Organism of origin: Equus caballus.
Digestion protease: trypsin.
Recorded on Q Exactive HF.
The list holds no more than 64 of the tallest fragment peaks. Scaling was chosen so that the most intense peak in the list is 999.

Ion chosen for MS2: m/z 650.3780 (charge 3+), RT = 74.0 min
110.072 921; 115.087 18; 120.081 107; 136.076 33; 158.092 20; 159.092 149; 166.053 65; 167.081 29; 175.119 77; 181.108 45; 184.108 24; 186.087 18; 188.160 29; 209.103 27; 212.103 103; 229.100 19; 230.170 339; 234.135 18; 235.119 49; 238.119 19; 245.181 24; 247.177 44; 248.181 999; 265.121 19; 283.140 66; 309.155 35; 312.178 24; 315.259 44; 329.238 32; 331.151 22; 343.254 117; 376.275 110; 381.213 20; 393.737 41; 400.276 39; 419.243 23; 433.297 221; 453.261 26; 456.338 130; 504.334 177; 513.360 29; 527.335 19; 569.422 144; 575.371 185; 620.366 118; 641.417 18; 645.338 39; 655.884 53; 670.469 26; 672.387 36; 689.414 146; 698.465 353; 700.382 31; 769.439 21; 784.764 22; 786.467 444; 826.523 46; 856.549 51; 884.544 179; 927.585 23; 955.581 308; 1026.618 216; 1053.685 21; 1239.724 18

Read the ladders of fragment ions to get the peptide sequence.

The neutral mass of the precursor (m/z 650.3780, 3+) is 1948.112 Da.

y ions: C-terminus first, starting mass water plus a proton (19.018):
y1 376.275: +357.257 = K(+229.16)
y2 433.297: +57.022 = G
y3 504.334: +71.037 = A
y4 575.371: +71.037 = A
y5 689.414: +114.043 = N
y6 786.467: +97.053 = P
Delta (MH+ - last y): 1162.65 = unidentified residues

Start at 1.007 (a proton) and follow the b series from the N-terminus:
b1 343.254: +342.247 = L/I with the terminal +229.16
b2 456.338: +113.084 = L/I
b3 569.422: +113.084 = L/I
b4 698.465: +129.043 = E
b5 884.544: +186.079 = W
b6 955.581: +71.037 = A
b7 1026.618: +71.037 = A

Across the two ladders, b 1026.618 to the complement of y 786.467: 137.04 = H

The matching peptide is (tmt)-LLLEWAAHPNAAGK(tmt); 1948.130 Da is its calculated mass. The mass differences alone cannot distinguish L from I.

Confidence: 99%
Assigned peaks: 110.072 -> Imm-H; 158.092 -> NA-CO internal; 159.092 -> Imm-W; 181.108 -> AH-CO internal; 184.108 -> PN-CO internal; 186.087 -> NA internal; 209.103 -> AH internal; 212.103 -> PN internal; 230.170 -> intact tag; 235.119 -> HP internal; 283.140 -> PNA internal; 315.259 -> a1; 343.254 -> b1; 376.275 -> y1; 393.737 -> y6++; 433.297 -> y2; 456.338 -> b2; 504.334 -> y3; 569.422 -> b3; 575.371 -> y4; 670.469 -> a4; 672.387 -> y5-NH3; 689.414 -> y5; 698.465 -> b4; 769.439 -> y6-NH3; 786.467 -> y6; 856.549 -> a5; 884.544 -> b5; 927.585 -> a6; 955.581 -> b6; 1026.618 -> b7